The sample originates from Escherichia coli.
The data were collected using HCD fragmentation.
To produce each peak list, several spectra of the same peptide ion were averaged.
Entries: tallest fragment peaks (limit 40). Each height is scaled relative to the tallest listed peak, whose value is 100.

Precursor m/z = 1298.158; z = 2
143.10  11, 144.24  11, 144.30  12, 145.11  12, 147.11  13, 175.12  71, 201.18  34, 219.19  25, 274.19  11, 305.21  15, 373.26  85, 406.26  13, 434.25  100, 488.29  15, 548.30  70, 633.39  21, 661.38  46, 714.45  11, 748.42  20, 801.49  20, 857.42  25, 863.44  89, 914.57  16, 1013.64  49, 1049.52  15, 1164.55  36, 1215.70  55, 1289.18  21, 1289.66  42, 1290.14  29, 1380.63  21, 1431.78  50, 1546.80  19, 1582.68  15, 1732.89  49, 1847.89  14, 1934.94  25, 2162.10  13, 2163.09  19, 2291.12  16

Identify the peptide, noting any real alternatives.
1. [iTRAQ8plex]-ENLSDWDTDSDVLSLLDVVR - 0.99

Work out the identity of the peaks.
m/z 175.12: y1
m/z 274.19: y2
m/z 305.21: whole tag
m/z 373.26: y3
m/z 406.26: a1
m/z 434.25: b1
m/z 488.29: y4
m/z 548.30: b2
m/z 633.39: a3
m/z 661.38: b3
m/z 714.45: y6
m/z 748.42: b4
m/z 801.49: y7
m/z 863.44: b5
m/z 914.57: y8
m/z 1013.64: y9
m/z 1049.52: b6
m/z 1164.55: b7
m/z 1215.70: y11
m/z 1289.18: p-18(2+)
m/z 1289.66: p-17(2+)
m/z 1290.14: p-17(2+) iso1
m/z 1380.63: b9
m/z 1431.78: y13
m/z 1546.80: y14
m/z 1582.68: b11
m/z 1732.89: y15
m/z 1847.89: y16
m/z 1934.94: y17
m/z 2162.10: y19
m/z 2163.09: y19 iso1